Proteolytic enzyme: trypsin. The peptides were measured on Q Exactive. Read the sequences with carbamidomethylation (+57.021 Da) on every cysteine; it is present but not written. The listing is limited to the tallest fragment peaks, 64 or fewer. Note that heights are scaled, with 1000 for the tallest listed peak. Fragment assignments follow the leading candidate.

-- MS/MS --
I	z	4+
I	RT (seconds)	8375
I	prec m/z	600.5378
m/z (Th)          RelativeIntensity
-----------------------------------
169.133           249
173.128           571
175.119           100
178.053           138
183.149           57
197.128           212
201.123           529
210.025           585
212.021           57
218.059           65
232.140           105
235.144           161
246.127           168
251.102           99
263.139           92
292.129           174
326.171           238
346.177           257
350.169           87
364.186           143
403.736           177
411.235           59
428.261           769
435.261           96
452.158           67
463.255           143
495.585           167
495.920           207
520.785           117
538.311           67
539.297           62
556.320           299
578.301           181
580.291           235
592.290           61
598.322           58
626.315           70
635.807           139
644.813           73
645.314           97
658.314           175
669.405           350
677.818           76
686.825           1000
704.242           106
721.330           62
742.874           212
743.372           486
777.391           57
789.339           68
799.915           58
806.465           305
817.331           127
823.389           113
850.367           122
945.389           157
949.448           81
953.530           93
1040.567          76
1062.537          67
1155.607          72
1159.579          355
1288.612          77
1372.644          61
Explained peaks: 175.12 y1 +R | 232.14 y2 +G | 428.26 y4 +PV | 556.32 y5 +Q | 669.41 y6 +L | 806.47 y7 +H | 403.74 y7²⁺ | 953.53 y8 +F | 1040.57 y9 +S | 520.79 y9²⁺ | 578.30 y10²⁺ +D | 658.31 y11²⁺ +C | 1372.64 y12 +G | 686.83 y12²⁺ | 743.37 y13²⁺ +I | 495.92 y13³⁺ | 823.39 y14²⁺ +C | 201.12 b2 +LS | 364.19 b3 +Y | 463.26 b4 +V | 626.32 b5 +Y | 411.24 y4-NH3 | 539.30 y5-NH3 | 677.82 y12-H2O²⁺ | 346.18 b3-H2O | 173.13 a2 | 435.26 a4 | 598.32 a5 | 169.13 int. PV-CO | 197.13 int. PV | 218.06 int. GC | 235.14 int. YV-CO | 251.10 int. SY | 263.14 int. YV | 292.13 int. YQ | 350.17 int. SYV | 452.16 int. YQC
Best hit: LSYVYQCIGCDSFHLQPVGR
P(correct): 0.99
PTMs: only the fixed ones
Elemental formula: C106H159N29O31S2
Calculated monoisotopic mass: 2398.1198 Da
Measured neutral mass: 2398.122 Da